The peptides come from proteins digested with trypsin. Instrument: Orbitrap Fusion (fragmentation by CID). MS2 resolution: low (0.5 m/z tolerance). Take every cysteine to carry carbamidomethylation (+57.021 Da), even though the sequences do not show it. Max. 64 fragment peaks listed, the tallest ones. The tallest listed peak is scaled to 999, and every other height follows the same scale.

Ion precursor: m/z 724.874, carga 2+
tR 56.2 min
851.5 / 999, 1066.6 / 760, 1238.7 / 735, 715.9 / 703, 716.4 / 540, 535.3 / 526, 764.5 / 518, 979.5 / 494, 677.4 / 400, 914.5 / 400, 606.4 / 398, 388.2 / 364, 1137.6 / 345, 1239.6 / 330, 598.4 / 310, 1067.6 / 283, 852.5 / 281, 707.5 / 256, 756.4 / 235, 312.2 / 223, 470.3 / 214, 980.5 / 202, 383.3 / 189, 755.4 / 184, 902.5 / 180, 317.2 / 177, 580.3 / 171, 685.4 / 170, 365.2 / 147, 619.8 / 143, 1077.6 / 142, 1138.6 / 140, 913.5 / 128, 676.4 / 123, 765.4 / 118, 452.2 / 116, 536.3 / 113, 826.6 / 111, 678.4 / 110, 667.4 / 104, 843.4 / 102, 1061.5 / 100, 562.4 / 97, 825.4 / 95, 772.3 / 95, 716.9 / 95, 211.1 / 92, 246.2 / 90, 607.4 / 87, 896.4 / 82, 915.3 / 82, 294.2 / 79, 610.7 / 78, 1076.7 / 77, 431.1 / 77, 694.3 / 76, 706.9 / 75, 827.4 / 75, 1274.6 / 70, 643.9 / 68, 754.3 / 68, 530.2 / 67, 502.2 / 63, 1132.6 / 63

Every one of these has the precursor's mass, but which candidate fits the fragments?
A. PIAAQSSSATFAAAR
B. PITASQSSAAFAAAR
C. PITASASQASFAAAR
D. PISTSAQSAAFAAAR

The answer is PITASQSSAAFAAAR, option B. Matches among the b and y ions: 13 for A, 26 for B, 20 for C and 18 for D.

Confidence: high
Annotation:
246.2: y(2)
317.2: y(3)
388.2: y(4)
535.3: y(5)
606.4: y(6)
677.4: y(7)
764.5: y(8)
851.5: y(9)
979.5: y(10)
1066.6: y(11)
1137.6: y(12)
1238.7: y(13)
619.8: y(13)++
676.4: y(14)++
211.1: b(2)
312.2: b(3)
383.3: b(4)
470.3: b(5)
598.4: b(6)
685.4: b(7)
772.3: b(8)
843.4: b(9)
914.5: b(10)
1061.5: b(11)
1132.6: b(12)
1274.6: b(14)
610.7: y(13)-H2O++
294.2: b(3)-H2O
365.2: b(4)-H2O
452.2: b(5)-H2O
580.3: b(6)-H2O
667.4: b(7)-H2O
754.3: b(8)-H2O
755.4: b(8)-NH3
825.4: b(9)-H2O
896.4: b(10)-H2O
715.9: precursor-H2O++
536.3: y(5) M+1
607.4: y(6) M+1
678.4: y(7) M+1
765.4: y(8) M+1
852.5: y(9) M+1
915.3: b(10) M+1
980.5: y(10) M+1
1067.6: y(11) M+1
1138.6: y(12) M+1
1239.6: y(13) M+1